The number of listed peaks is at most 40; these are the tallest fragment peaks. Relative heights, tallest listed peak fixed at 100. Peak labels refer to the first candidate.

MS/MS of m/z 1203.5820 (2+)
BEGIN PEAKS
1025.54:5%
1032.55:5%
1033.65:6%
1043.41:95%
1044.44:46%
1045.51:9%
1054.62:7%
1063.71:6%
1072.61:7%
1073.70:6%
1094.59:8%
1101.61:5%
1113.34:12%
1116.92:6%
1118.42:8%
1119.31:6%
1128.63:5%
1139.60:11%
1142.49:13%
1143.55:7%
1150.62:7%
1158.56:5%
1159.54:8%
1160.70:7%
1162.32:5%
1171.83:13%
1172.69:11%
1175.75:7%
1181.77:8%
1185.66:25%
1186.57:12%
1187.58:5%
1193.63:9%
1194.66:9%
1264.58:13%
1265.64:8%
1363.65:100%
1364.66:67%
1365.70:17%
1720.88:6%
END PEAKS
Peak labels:
- 1043.41: y(9)
- 1142.49: y(10)
- 1094.59: b(10)
- 1193.63: b(11)
- 1264.58: b(12)
- 1363.65: b(13)
- 1720.88: b(16)
- 1044.44: y(9) M+1
- 1143.55: y(10) M+1
- 1265.64: b(12) M+1
- 1364.66: b(13) M+1
Ranking:
#1 VIEEHFGPNAVAVPFLSDAAC[Carbamidomethyl]Y: 0.90
PTMs: carbamidomethylation on C21 | Formula: C110H160N26O33S | Error: +5.5 ppm | Explained intensity: 61% | Backbone bonds with an ion: 5 of 21 | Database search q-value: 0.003 | Precursor neutral mass: 2405.149 Da

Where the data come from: Recorded for this sample: run type: standard; material: synthetic tryptic peptide pool. Spectra from Orbitrap Fusion ETD, fragmentation method CID. Low-resolution MS/MS; allow 0.5 m/z on fragment masses. The peptides are synthetic standards.